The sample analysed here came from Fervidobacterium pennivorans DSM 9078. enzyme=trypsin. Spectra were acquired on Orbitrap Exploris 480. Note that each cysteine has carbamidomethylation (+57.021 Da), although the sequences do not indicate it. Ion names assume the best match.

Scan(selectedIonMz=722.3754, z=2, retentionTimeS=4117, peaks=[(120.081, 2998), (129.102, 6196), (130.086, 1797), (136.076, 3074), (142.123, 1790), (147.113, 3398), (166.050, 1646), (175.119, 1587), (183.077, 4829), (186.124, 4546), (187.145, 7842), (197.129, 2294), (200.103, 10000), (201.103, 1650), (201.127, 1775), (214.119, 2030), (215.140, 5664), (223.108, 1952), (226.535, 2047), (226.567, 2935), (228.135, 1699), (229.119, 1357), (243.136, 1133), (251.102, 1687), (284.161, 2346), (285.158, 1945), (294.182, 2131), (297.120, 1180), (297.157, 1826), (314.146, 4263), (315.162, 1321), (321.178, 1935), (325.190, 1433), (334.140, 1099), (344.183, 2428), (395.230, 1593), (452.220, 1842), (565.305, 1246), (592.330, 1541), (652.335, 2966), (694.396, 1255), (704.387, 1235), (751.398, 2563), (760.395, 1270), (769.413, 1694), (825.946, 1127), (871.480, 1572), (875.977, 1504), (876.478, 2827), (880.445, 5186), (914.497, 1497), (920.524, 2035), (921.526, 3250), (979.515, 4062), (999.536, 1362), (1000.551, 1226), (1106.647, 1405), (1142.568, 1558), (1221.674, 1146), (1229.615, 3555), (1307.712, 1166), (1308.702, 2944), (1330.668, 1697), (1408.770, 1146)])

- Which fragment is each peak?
  y1 (147.113); y3 (321.178); y4 (452.220); y5 (565.305); y6 (652.335); y7 (751.398); y8 (880.445); y9 (979.515); y10 (1142.568); y11 (1229.615); y12 (1330.668); b2 (215.140); y1-H2O (129.102); y1-NH3 (130.086); b2-H2O (197.129); b3-H2O (284.161); a2 (187.145); immonium Y (136.076)

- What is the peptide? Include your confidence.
  ITSYVEVSLMSSK
Confidence in the match: 99%